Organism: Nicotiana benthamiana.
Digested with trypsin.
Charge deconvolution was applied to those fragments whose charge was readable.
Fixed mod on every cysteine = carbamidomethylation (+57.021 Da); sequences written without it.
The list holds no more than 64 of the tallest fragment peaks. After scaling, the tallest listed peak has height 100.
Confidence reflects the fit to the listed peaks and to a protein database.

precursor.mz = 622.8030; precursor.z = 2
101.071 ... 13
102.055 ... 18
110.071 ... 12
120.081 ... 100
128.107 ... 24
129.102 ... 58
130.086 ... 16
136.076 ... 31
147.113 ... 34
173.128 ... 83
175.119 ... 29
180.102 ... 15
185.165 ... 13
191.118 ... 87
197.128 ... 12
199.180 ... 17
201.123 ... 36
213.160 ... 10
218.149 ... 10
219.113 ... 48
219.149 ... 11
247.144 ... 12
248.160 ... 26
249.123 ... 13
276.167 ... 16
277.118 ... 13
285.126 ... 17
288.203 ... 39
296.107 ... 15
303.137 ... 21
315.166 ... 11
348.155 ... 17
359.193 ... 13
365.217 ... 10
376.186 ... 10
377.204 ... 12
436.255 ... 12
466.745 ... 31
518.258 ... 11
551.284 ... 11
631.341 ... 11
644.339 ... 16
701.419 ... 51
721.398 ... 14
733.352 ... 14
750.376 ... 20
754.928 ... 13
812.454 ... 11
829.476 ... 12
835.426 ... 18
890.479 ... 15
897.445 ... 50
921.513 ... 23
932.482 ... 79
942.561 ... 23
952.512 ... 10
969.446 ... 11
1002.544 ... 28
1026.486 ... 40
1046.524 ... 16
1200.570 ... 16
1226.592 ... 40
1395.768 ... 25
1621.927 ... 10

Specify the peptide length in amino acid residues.
Length: 11 residues.

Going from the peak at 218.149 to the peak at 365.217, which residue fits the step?
The gap equals 147.068 and corresponds to phenylalanine (F), which has a residue mass of 147.068.

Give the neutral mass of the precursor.
Computed: 1243.591 Da. Method: (m/z − 1.00728) × 2.

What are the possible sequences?
AFEFQADAFAK - 0.99

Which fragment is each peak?
101.071	imm(Q)
102.055	imm(E)
120.081	imm(F)
129.102	y1-H2O
130.086	y1-NH3
147.113	y1
191.118	a2
201.123	y2-NH3
218.149	y2
219.113	b2
348.155	b3
365.217	y3
436.255	y4
551.284	y5
733.352	y7-NH3
750.376	y7
897.445	y8
1026.486	y9

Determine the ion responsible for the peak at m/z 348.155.
Peak m/z 348.155 -> b3: the first 3 residues (AFE), charge 1+.